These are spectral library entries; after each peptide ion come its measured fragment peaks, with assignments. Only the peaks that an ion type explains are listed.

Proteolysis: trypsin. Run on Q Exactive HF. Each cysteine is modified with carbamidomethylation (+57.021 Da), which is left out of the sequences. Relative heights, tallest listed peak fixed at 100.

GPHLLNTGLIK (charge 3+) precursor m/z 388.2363
84.081:22 immonium K-NH3
86.097:100 immonium L/I
87.056:4 immonium N
110.071:11 immonium H
127.087:3 a(2)
129.102:24 y(1)-H2O
130.086:21 y(1)-NH3
141.066:3 internal-TG-H2O
143.118:4 internal-GL-CO
147.113:36 y(1)
155.081:2 b(2)
159.076:1 internal-TG
171.113:2 internal-GL
187.144:2 y(3)++
199.180:6 internal-LL-CO
216.097:2 internal-NT
223.156:3 internal-HL-CO
227.175:2 internal-LL
235.118:4 internal-PH
242.186:4 y(2)-H2O
251.151:4 internal-HL
260.197:28 y(2)
292.139:8 b(3)
373.281:4 y(3)
377.229:5 a(4)
405.224:7 b(4)
430.302:10 y(4)
490.316:3 a(5)
518.309:5 b(5)
531.351:4 y(5)
632.350:2 b(6)
Confidence: 99%

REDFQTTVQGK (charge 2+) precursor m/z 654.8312
101.071:52 immonium Q
101.108:3 immonium K
102.055:4 immonium E
120.081:4 immonium F
129.102:74 y(1)-H2O
130.086:34 y(1)-NH3
147.113:47 y(1)
173.128:10 internal-TV-CO
186.087:14 internal-QG
186.124:27 y(2)-H2O
187.108:5 y(2)-NH3
201.123:9 internal-TV
204.134:100 y(2)
228.133:4 internal-VQ
286.149:4 b(2)
314.182:47 y(3)-H2O
315.165:84 y(3)-NH3
332.192:38 y(3)
338.655:14 b(5)++
380.174:19 b(6)-H2O++
384.147:3 b(3)-NH3
389.177:3 b(6)++
401.177:56 b(3)
430.699:42 b(7)-H2O++
431.260:11 y(4)
532.308:8 y(5)
548.249:21 b(4)
645.825:5 p-H2O++
646.316:21 p-NH3++
648.305:5 a(5)
676.305:37 b(5)
749.356:6 a(6)
759.340:18 b(6)-H2O
777.351:25 b(6)
850.402:19 a(7)
860.387:36 b(7)-H2O
878.398:58 b(7)
908.476:6 y(8)
949.472:76 a(8)
959.458:10 b(8)-H2O
977.465:53 b(8)
1077.526:23 a(9)
1105.527:35 b(9)
1162.551:14 b(10)
Confidence: 99%

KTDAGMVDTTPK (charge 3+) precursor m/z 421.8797
101.108:5 a(1)
104.053:51 immonium M
129.102:33 y(1)-H2O
130.086:7 y(1)-NH3
147.113:18 y(1)
159.076:4 internal-DA-CO
171.113:14 internal-TP-CO
187.071:3 internal-DA
187.108:4 internal-VD-CO
189.087:3 internal-TD-CO
199.071:5 internal-TD-H2O
199.108:2 internal-TP
202.154:1 a(2)
212.137:2 b(2)-H2O
215.103:7 internal-VD
217.081:4 internal-TD
226.155:18 y(2)-H2O
227.137:1 y(2)-NH3
230.149:3 b(2)
244.092:7 internal-DAG
244.165:100 y(2)
327.167:4 b(3)-H2O
345.138:3 internal-TDAG
345.176:4 b(3)
345.216:10 y(3)
375.134:6 internal-DAGM
398.204:1 b(4)-H2O
399.187:3 b(4)-NH3
416.212:3 b(4)
428.255:3 y(4)-H2O
445.238:4 a(5)
446.261:16 y(4)
455.224:11 b(5)-H2O
473.235:31 b(5)
561.288:43 y(5)
576.281:5 a(6)
586.265:8 b(6)-H2O
604.276:30 b(6)
642.347:2 y(6)-H2O
660.356:15 y(6)
Confidence: 99%

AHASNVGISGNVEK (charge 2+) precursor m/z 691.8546
102.055:2 immonium E
110.072:18 immonium H
129.102:24 y(1)-H2O
130.087:13 y(1)-NH3
147.113:22 y(1)
159.076:3 internal-AS
181.108:31 a(2)
186.123:7 internal-NV-CO
201.123:3 internal-IS
202.083:2 internal-SN
209.103:100 b(2)
214.118:3 internal-NV
258.146:3 y(2)-H2O
273.118:4 internal-ASN
280.140:29 b(3)
315.165:10 internal-GISG
367.171:3 b(4)
372.184:3 internal-ASNV
463.200:3 b(5)-H2O
464.188:3 b(5)-NH3
481.211:2 b(5)
489.274:2 y(4)
546.286:6 y(5)
580.279:6 b(6)
633.322:17 y(6)
637.307:6 b(7)
656.331:6 y(13)++
746.406:2 y(7)
750.380:3 b(8)
803.426:18 y(8)
820.395:2 b(9)-NH3
902.492:8 y(9)
1016.541:2 y(10)
1086.539:2 y(11)-NH3
1103.565:12 y(11)
1174.594:14 y(12)
Confidence: 99%

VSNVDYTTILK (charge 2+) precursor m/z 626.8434
87.056:87 immonium N
88.040:11 immonium D
129.102:78 y(1)-H2O
130.086:39 y(1)-NH3
136.076:100 immonium Y
147.113:71 y(1)
159.113:52 a(2)
169.097:19 b(2)-H2O
187.107:41 b(2)
242.186:7 y(2)-H2O
260.196:38 y(2)
283.140:23 b(3)-H2O
301.151:33 b(3)
329.144:10 internal-NVD
362.134:9 internal-DYT-H2O
373.281:16 y(3)
380.143:11 internal-DYT
474.328:18 y(4)
575.375:22 y(5)
738.439:28 y(6)
853.464:52 y(7)
952.531:17 y(8)
1066.571:10 y(9)
1153.612:10 y(10)
Confidence: 99%

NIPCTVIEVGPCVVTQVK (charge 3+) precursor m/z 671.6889
147.113:27 y(1)
200.139:100 a(2)
211.107:6 b(2)-NH3
228.134:19 b(2)
246.181:13 y(2)
311.171:6 internal-VTQ-H2O
315.111:19 internal-GPC
329.179:7 internal-VTQ
341.127:22 internal-PCT-H2O
356.227:6 y(3)-H2O
357.159:12 internal-PCV
357.212:7 y(3)-NH3
359.136:27 internal-PCT
374.241:7 y(3)
414.179:14 internal-VGPC
428.247:6 internal-VVTQ
456.229:9 internal-PCVV
458.205:31 internal-PCTV
465.757:35 y(8)++
475.288:33 y(4)
485.253:8 y(9)-H2O++
494.263:5 y(9)++
571.293:17 internal-PCTVI
574.357:32 y(5)
667.328:9 b(6)-H2O
673.426:26 y(6)
685.332:14 b(6)
700.331:22 internal-PCTVIE
815.447:7 y(7)-H2O
833.456:22 y(7)
927.454:7 b(8)
930.520:21 y(8)
987.526:33 y(9)
1086.606:10 y(10)
1215.645:8 y(11)
1328.711:7 y(12)
Confidence: 99%